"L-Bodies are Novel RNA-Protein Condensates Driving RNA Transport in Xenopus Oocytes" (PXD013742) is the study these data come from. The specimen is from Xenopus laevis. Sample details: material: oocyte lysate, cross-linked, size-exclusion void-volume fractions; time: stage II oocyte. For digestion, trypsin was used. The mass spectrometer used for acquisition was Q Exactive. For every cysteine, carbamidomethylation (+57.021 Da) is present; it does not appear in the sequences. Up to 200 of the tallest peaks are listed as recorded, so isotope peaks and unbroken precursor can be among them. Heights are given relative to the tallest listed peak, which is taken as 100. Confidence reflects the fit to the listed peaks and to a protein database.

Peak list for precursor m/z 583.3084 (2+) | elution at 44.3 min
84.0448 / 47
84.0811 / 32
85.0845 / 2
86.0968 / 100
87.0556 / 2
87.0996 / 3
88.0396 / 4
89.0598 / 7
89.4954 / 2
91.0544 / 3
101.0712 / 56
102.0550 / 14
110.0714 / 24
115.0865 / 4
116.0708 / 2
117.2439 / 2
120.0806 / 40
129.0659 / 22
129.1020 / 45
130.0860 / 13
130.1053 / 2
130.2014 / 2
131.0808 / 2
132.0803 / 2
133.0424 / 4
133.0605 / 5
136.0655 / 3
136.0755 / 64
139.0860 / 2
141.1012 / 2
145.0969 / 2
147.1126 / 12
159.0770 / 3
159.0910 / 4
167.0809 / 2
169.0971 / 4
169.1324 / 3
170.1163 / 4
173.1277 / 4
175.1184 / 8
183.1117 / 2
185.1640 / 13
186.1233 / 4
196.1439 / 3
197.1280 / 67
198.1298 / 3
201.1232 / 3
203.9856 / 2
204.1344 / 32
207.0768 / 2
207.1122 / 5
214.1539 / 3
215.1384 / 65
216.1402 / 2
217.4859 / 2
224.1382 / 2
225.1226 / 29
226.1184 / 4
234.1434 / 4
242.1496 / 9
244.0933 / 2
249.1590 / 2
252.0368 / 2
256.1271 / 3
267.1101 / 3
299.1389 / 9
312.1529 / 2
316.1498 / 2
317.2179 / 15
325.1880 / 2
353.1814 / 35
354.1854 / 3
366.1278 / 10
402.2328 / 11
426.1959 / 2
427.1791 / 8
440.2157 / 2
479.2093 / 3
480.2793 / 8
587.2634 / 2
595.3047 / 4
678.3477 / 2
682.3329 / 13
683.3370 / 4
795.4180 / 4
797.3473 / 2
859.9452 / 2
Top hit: EIQLSDYLGK, 99%
Chemical formula: C52H84N12O18
Calculated monoisotopic mass: 1164.6027 Da
Precursor error: -0.3 ppm
Cleavages seen: 7 of 9
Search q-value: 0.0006
Order taken from the database: E1-Q3
Interpreted peaks:
147.1126,y1+
204.1344,y2+
317.2179,y3+
480.2793,y4+
595.3047,y5+
682.3329,y6+
795.4180,y7+
129.1020,y1-H2O+
130.0860,y1-NH3+
186.1233,y2-H2O+
225.1226,b2-H2O+
353.1814,b3-H2O+
102.0550,a1+
215.1384,a2+
173.1277,int LS-CO
183.1117,int LS-H2O
201.1232,int LS
214.1539,int IQ-CO
242.1496,int IQ
316.1498,int LSD
366.1278,int SDY
479.2093,int LSDY
84.0448,E-H2O immonium
84.0811,K-NH3 immonium
86.0968,L/I immonium
88.0396,D immonium
101.0712,Q immonium
136.0755,Y immonium
85.0845,K-NH3 immonium iso1
87.0996,L/I immonium iso1
130.1053,y1-H2O+ iso1
216.1402,a2+ iso1
354.1854,b3-H2O+ iso1
683.3370,y6+ iso1